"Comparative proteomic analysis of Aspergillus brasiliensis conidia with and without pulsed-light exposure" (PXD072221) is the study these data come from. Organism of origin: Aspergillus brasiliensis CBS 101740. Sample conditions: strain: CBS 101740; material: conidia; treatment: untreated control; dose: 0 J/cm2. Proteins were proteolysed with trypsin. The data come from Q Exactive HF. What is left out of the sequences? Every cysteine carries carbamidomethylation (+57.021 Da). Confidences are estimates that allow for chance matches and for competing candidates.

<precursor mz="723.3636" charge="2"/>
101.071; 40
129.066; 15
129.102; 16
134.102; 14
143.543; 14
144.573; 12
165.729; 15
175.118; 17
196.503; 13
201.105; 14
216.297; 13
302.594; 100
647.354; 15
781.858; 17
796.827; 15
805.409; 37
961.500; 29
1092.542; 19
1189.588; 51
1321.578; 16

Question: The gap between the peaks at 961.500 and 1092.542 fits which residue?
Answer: Delta = 131.042; match: methionine (M) (residue mass 131.040).

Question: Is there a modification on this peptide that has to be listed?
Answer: Modifications to report: none.

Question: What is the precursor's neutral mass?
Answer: 1444.713 Da; that is (m/z − 1.00728) times 2.

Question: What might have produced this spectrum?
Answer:
1. GAQPMGVSAGQSTVR - near certain

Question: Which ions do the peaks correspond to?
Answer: a2 at 101.07, b2 at 129.07, y1 at 175.12, y8 at 805.41, y10 at 961.50, y11 at 1092.54, y12 at 1189.59

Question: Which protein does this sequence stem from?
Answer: Uncharacterized protein (ASPBRDRAFT_41242, A0A1L9UPA3), residues 56 to 70.